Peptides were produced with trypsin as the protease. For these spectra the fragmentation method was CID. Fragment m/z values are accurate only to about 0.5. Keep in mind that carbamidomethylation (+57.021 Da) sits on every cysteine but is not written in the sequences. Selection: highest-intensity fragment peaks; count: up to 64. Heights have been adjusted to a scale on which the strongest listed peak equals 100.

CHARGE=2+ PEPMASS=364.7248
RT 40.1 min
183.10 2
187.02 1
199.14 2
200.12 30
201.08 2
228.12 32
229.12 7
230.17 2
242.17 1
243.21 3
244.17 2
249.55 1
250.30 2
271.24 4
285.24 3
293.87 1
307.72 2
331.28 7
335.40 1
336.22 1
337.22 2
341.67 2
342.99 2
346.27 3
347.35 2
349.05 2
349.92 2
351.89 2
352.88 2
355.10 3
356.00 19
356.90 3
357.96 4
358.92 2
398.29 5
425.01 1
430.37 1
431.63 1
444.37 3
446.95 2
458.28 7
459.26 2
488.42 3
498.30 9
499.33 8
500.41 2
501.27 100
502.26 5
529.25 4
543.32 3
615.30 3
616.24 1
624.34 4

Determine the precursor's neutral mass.
727.435 Da = 2 × (m/z − 1.00728).

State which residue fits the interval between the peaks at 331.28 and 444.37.
The two peaks differ by 113.09; this matches leucine or isoleucine (L/I), residue mass 113.08.

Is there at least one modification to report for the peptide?
None to report.

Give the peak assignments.
331.28 y3, 444.37 y4, 501.27 y5, 228.12 b2, 285.24 b3, 398.29 b4, 200.12 a2, 356.00 precursor-H2O++, 502.26 y5 isotope

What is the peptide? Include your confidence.
NIGLGVR
P(correct): 0.85

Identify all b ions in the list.
b2, b3 and b4.

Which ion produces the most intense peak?
m/z 501.27 is due to y5, that is, the last 5 residues (GLGVR), charge 1+.

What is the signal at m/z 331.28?
mz=331.28; ion=y3; description=the last 3 residues (GVR), charge 1+